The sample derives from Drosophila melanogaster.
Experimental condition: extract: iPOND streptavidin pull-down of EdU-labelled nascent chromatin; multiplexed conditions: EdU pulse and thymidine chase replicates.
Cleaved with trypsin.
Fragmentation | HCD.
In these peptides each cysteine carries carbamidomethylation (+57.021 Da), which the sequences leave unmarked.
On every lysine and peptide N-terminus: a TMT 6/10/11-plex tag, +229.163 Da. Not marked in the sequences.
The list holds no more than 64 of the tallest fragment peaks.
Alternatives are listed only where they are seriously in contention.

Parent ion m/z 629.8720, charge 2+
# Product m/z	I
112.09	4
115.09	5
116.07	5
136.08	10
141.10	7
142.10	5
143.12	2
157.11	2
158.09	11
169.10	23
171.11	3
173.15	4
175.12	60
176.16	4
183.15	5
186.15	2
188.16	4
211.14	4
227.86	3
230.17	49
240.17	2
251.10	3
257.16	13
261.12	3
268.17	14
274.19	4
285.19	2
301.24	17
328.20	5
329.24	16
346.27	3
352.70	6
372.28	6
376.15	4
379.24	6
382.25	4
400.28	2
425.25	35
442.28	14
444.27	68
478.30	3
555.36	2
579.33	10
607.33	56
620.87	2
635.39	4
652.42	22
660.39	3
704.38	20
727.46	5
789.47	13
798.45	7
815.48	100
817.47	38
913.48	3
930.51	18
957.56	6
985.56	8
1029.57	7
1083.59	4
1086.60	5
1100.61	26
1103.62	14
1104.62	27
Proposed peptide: VDYPLPAVR
Reliability: very high
Error: +0.8 ppm
Matched intensity: 82%
Cleavages seen: 7 of 8
Protein's organism: Drosophila melanogaster
Neutral mass: 1257.729 Da
Fragment annotation:
- y1+, 175.12
- y2+, 274.19
- y4+, 442.28
- y5+, 555.36
- y6+, 652.42
- y7+, 815.48
- y8+, 930.51
- b1+, 329.24
- b2+, 444.27
- b3+, 607.33
- b4+, 704.38
- b5+, 817.47
- b7+, 985.56
- y1-H2O+, 157.11
- y1-NH3+, 158.09
- y2-NH3+, 257.16
- y3-NH3+, 328.20
- y4-NH3+, 425.25
- y6-NH3+, 635.39
- y7-NH3+, 798.45
- y8-NH3+, 913.48
- a1+, 301.24
- a3+, 579.33
- a5+, 789.47
- a7+, 957.56
- prec-H2O++, 620.87
- internal-PA-CO, 141.10
- internal-AV-CO, 143.12
- internal-PA, 169.10
- internal-AV, 171.11
- internal-PL-CO, 183.15
- internal-PL, 211.14
- internal-YP, 261.12
- internal-PAV, 268.17
- internal-DYP, 376.15
- internal-PLPA, 379.24
- internal-PLPAV, 478.30
- imm. R-NH3, 112.09
- imm. Y, 136.08
- tag ion, 230.17